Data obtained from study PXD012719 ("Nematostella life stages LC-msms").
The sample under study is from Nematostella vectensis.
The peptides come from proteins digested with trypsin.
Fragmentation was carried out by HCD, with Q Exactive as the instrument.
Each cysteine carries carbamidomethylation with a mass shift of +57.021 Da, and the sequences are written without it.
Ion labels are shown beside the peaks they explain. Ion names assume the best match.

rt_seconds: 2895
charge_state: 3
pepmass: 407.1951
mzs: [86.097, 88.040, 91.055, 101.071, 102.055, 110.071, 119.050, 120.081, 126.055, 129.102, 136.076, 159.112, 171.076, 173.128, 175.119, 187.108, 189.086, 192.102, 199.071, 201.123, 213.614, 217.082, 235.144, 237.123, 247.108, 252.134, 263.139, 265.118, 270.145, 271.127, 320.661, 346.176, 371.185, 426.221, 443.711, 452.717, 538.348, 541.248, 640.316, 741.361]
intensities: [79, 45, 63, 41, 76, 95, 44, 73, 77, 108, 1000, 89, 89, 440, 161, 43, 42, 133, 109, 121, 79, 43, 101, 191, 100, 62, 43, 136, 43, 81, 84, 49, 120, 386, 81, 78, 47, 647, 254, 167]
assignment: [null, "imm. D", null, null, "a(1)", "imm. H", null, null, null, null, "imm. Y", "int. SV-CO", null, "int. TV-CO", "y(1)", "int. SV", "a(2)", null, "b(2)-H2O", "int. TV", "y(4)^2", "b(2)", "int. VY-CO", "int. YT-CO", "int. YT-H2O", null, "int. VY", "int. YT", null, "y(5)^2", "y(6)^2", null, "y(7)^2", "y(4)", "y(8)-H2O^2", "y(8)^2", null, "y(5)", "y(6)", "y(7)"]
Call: ESVYTVDGGHR [99%]
Modified residues: none; Monoisotopic mass: 1218.5629 Da; Precursor mass error: +0.5 ppm; Matched intensity: 84%; Backbone bonds with an ion: 7 of 10; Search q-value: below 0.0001; Residues whose order the peaks leave open: E1-S2, G8-H10